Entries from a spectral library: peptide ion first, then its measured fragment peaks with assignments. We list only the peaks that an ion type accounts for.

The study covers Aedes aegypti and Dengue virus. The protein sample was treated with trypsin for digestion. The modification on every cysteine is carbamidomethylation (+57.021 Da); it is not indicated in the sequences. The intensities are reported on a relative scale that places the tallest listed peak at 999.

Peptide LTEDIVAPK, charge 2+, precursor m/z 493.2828
* (70.0657, 313) P immonium
* (72.0814, 210) V immonium
* (74.0606, 63) T immonium
* (84.0449, 111) E-H2O immonium
* (84.0812, 344) K-NH3 immonium
* (86.0969, 999) L/I immonium
* (88.0396, 40) D immonium
* (102.0553, 107) E immonium
* (129.1022, 462) y1-H2O
* (130.0861, 85) y1-NH3
* (147.1126, 136) y1
* (169.0969, 38) int AP
* (187.1438, 227) a2
* (197.1282, 74) b2-H2O
* (215.1387, 111) b2
* (226.1546, 74) y2-H2O
* (244.1652, 384) y2
* (315.2021, 182) y3
* (346.1237, 56) int TED
* (358.1588, 47) int EDI
* (414.2697, 69) y4
* (459.2057, 42) b4
* (527.3540, 48) y5
* (642.3816, 90) y6
* (771.4257, 155) y7
* (872.4699, 124) y8
Conf.: very high, 99%

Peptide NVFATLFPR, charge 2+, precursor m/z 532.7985
* (86.0966, 578) L/I immonium
* (87.0554, 46) a1
* (120.0805, 360) F immonium
* (175.1182, 87) y1
* (186.1229, 999) a2
* (191.1167, 39) int FA-CO
* (214.1176, 253) b2
* (219.1118, 32) int FA
* (255.1440, 152) y2-NH3
* (272.1700, 102) y2
* (302.1483, 43) int FAT-H2O
* (320.1583, 43) int FAT
* (361.1853, 81) b3
* (402.2122, 43) y3-NH3
* (419.2376, 89) y3
* (633.3699, 198) y5
* (704.4062, 289) y6
* (851.4725, 644) y7
Conf.: very high, 99%

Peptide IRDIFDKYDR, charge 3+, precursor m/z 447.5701
* (120.0805, 999) F immonium
* (127.0863, 112) b2-NH3++
* (136.0752, 193) Y immonium
* (175.1183, 562) y1
* (253.1647, 128) b2-NH3
* (270.1906, 72) b2
* (282.6405, 103) y4-NH3++
* (290.1441, 225) y2
* (291.1528, 87) y4++
* (348.6664, 64) y5++
* (368.1926, 86) b3-NH3
* (385.2177, 572) b3
* (441.8970, 61) prec-NH3+++
* (453.2075, 924) y3
* (470.3060, 183) a4
* (498.3018, 445) b4
* (581.3016, 343) y4
* (617.3724, 152) a5
* (645.3703, 180) b5
* (696.3284, 348) y5
* (760.3945, 425) b6
Conf.: very high, 99%

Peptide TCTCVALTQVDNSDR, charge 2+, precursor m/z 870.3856
* (133.0426, 49) C(cam) immonium
* (175.1184, 264) y1
* (232.1098, 53) int CV-CO
* (234.0896, 82) a2
* (260.1049, 49) int CV
* (262.0846, 462) b2
* (331.1441, 74) int CVA
* (345.1215, 64) b3-H2O
* (361.1523, 97) int TCV
* (363.1316, 130) b3
* (491.2191, 311) y4
* (505.1513, 80) b4-H2O
* (523.1606, 95) b4
* (606.2460, 212) y5
* (675.2546, 64) b6-H2O
* (705.3131, 186) y6
* (816.3453, 59) y7-NH3
* (833.3713, 259) y7
* (934.4185, 736) y8
* (1047.5026, 545) y9
* (1100.5273, 58) y10-H2O
* (1101.5208, 63) y10-NH3
* (1118.5397, 999) y10
* (1217.6082, 322) y11
* (1377.6385, 228) y12
* (1478.6859, 271) y13
Conf.: very high, 99%

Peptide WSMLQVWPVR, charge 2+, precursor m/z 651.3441
* (101.0713, 213) Q immonium
* (104.0532, 227) M immonium
* (159.0915, 999) W immonium
* (175.1189, 470) y1
* (242.1501, 119) int LQ
* (246.1240, 158) a2
* (256.1079, 319) b2-H2O
* (274.1183, 300) b2
* (354.2136, 216) y3-NH3
* (371.2407, 580) y3
* (387.1483, 285) b3-H2O
* (540.2933, 108) y4-NH3
* (557.3190, 695) y4
* (642.8311, 96) prec-NH3++
* (656.3871, 619) y5
* (767.4201, 158) y6-NH3
* (784.4454, 737) y6
* (897.5293, 605) y7
* (1028.5706, 541) y8
* (1115.6025, 569) y9
Conf.: very high, 99%

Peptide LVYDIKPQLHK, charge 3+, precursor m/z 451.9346
* (110.0714, 252) H immonium
* (129.1020, 999) y1-H2O
* (130.0859, 122) y1-NH3
* (136.0753, 336) Y immonium
* (147.1124, 165) y1
* (185.1643, 692) a2
* (213.1588, 139) b2
* (226.1177, 59) int PQ
* (242.1855, 65) int IK
* (251.1015, 58) int YD-CO
* (251.1496, 46) int LH
* (266.1608, 79) y2-H2O
* (279.0965, 168) int YD
* (284.1710, 102) y2
* (339.2018, 76) int PQL
* (378.1639, 63) int VYD
* (432.2758, 45) y7++
* (467.2943, 44) int IKPQ
* (476.2581, 85) int PQLH
* (489.7900, 42) y8++
* (571.3234, 85) y9++
* (622.3651, 554) y5
* (750.4562, 123) y6
* (978.5657, 51) y8
Conf.: very high, 99%